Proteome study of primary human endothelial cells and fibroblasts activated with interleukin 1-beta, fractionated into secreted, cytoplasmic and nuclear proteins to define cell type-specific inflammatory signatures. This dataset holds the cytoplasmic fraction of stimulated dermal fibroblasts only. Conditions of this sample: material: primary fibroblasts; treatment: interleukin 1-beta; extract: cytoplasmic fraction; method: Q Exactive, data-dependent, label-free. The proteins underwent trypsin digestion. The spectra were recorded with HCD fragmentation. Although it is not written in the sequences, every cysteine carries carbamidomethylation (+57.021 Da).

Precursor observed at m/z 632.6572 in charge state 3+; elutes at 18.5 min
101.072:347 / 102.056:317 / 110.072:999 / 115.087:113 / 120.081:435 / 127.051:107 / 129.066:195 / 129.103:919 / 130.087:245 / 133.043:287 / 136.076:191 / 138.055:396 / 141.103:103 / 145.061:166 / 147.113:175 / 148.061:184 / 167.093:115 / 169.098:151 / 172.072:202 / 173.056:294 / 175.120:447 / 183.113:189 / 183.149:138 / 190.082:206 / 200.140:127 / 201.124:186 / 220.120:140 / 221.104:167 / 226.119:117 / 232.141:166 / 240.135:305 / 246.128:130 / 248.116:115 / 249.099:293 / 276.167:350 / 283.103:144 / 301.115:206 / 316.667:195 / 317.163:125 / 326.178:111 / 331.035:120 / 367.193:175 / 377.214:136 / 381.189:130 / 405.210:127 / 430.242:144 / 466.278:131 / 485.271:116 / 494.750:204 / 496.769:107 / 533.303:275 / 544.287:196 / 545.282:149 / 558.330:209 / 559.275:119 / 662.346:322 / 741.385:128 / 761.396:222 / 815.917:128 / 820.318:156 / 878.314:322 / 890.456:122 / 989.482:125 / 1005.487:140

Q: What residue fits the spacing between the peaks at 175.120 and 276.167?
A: Observed difference: 101.047. Matching residue: threonine (T). Residue mass: 101.048.

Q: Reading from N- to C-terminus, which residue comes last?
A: The residue is arginine (R).

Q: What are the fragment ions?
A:
m/z 110.072: imm. H
m/z 175.120: y1
m/z 276.167: y2
m/z 101.072: a1
m/z 662.346: y5
m/z 102.056: imm. E
m/z 249.099: b2-NH3
m/z 533.303: y4
m/z 494.750: b8-H2O 2+
m/z 544.287: y13 3+
m/z 316.667: b5-H2O 2+
m/z 1005.487: y8
m/z 381.189: b6-NH3 2+
m/z 815.917: y13 2+
m/z 405.210: y3
m/z 989.482: b8-NH3
m/z 317.163: b5-NH3 2+
m/z 890.456: y7
m/z 559.275: b9-H2O 2+
m/z 248.116: b2-H2O

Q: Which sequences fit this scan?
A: QHLRDQLDEVEKETR
Confidence: 0.99